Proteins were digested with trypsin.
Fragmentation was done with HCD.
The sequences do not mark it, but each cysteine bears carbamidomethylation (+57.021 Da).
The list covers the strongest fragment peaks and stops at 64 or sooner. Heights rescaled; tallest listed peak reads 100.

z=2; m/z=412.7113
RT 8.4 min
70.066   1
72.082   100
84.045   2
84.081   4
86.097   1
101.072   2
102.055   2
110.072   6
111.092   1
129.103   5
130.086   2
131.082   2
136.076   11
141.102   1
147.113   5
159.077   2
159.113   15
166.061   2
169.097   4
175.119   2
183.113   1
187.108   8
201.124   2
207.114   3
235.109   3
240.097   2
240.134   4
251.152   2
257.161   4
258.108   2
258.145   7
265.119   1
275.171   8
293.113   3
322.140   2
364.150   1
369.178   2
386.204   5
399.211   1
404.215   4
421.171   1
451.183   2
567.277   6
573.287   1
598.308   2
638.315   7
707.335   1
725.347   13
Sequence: VSAYEQK
Reliability: 0.99
Elemental formula: C36H57N9O13 | Calculated mass: 823.4076 Da | Explained intensity: 90% | Cleavages seen: 6 of 6 | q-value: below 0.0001 | Precursor neutral mass: 823.408 Da | Residues the ladder does not order: none
Peak annotations:
70.066   1 = unknown
72.082   100 = immonium V
84.045   2 = immonium E-H2O
84.081   4 = immonium K-NH3
86.097   1 = unknown
101.072   2 = immonium Q
102.055   2 = immonium E
110.072   6 = unknown
111.092   1 = unknown
129.103   5 = y1-H2O
130.086   2 = y1-NH3
131.082   2 = internal SA-CO
136.076   11 = immonium Y
141.102   1 = unknown
147.113   5 = y1
159.077   2 = internal SA
159.113   15 = a2
166.061   2 = unknown
169.097   4 = b2-H2O
175.119   2 = unknown
183.113   1 = unknown
187.108   8 = b2
201.124   2 = unknown
207.114   3 = internal AY-CO
235.109   3 = internal AY
240.097   2 = internal EQ-H2O
240.134   4 = b3-H2O
251.152   2 = unknown
257.161   4 = y2-H2O
258.108   2 = internal EQ
258.145   7 = b3
265.119   1 = internal YE-CO
275.171   8 = y2
293.113   3 = internal YE
322.140   2 = internal SAY
364.150   1 = internal AYE
369.178   2 = unknown
386.204   5 = y3-H2O
399.211   1 = unknown
404.215   4 = y3
421.171   1 = internal YEQ
451.183   2 = internal SAYE
567.277   6 = y4
573.287   1 = unknown
598.308   2 = unknown
638.315   7 = y5
707.335   1 = y6-H2O
725.347   13 = y6